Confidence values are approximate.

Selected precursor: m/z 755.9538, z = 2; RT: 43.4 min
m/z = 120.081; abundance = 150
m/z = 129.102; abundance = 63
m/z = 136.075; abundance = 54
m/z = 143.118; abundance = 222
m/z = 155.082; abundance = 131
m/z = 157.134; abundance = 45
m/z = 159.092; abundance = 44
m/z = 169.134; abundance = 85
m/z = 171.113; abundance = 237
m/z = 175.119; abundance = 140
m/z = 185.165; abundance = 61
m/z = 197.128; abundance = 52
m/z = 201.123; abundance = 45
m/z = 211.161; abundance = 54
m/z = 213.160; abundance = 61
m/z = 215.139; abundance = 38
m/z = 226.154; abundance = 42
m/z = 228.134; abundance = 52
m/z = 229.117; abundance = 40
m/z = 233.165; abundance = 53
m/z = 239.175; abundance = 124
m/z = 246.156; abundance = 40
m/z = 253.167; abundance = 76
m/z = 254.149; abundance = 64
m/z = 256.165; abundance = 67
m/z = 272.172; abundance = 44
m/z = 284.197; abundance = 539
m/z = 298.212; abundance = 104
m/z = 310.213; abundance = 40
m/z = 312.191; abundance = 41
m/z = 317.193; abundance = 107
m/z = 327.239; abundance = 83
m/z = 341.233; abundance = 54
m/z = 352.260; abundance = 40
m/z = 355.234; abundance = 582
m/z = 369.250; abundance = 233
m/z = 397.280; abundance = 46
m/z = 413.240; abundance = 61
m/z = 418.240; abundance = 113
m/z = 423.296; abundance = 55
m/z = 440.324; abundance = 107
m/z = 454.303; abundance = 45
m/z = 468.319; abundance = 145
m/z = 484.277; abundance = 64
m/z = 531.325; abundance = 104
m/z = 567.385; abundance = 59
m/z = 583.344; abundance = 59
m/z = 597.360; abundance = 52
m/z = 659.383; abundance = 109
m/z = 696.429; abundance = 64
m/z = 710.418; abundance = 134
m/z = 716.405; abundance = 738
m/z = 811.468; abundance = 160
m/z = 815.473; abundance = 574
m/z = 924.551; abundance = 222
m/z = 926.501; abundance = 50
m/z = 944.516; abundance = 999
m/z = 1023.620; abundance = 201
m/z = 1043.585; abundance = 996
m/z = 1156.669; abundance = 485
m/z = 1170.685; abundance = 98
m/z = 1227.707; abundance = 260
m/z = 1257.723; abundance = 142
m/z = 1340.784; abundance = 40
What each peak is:
  175.119 y1
  246.156 y2
  317.193 y3
  418.240 y4
  531.325 y5
  659.383 y6
  716.405 y7
  815.473 y8
  944.516 y9
  1043.585 y10
  1156.669 y11
  1227.707 y12
  1340.784 y13
  171.113 b2
  284.197 b3
  355.234 b4
  468.319 b5
  567.385 b6
  696.429 b7
  926.501 y9-18
  143.118 a2
  327.239 a4
  440.324 a5
  185.165 int(VL-28)
  197.128 int(IT-18)
  201.123 int(VE-28)
  213.160 int(VL)
  215.139 int(IT)
  229.117 int(VE)
  298.212 int(LAL)
  397.280 int(VLAL)
  413.240 int(ALVE)
Potential peptides:
  AVLALVEVGQITAAR, 0.99
Mods: none
Chemical formula: C67H119N19O20
Mass error: +3.4 ppm
Backbone bonds with an ion: 13 of 14
Observed mass: 1509.893 Da

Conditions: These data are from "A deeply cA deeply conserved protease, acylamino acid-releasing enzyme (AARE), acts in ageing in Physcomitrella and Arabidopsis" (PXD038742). Experimental condition: organism: Physcomitrella patens. Proteolytic enzyme: trypsin. What were the spectra measured on? Q Exactive.